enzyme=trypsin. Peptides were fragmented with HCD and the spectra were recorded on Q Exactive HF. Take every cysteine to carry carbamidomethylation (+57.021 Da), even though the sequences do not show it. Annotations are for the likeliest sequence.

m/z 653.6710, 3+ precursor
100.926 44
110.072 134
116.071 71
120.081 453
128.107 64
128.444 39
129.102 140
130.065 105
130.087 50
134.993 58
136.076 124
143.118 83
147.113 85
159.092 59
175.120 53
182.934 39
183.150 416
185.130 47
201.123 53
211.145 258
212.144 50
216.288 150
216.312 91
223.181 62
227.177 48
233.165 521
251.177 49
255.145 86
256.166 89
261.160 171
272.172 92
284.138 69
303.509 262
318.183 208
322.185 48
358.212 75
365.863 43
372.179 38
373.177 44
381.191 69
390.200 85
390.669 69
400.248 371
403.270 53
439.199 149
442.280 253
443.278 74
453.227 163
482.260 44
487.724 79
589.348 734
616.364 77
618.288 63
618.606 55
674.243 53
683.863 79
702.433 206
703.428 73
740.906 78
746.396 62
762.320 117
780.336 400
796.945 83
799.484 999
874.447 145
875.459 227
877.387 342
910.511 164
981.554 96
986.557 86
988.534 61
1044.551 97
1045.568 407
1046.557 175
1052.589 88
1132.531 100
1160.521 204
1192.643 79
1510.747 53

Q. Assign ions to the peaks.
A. y1+ +R = 175.120 | y2+ +P = 272.172 | y4+ +GL = 442.280 | y5+ +F = 589.348 | y6+ +I = 702.433 | y7+ +P = 799.484 | y7++ = 400.248 | b4+ = 453.227 | b7+ +PDD = 780.336 | b7++ = 390.669 | b8+ +P = 877.387 | b8++ = 439.199 | b9++ +P = 487.724 | b10+ +W = 1160.521 | y2-NH3+ = 255.145 | b7-H2O+ = 762.320 | a10+ = 1132.531 | internal-PI-CO = 183.150 | internal-AI = 185.130 | internal-PI = 211.145 | internal-IF-CO = 233.165 | internal-IF = 261.160 | internal-PW = 284.138 | internal-IFG = 318.183 | internal-PIF = 358.212 | internal-PPW = 381.191 | imm H = 110.072 | imm F = 120.081 | imm W = 159.092

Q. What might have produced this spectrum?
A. MAIHPDDPPWPIFGLPR, 99%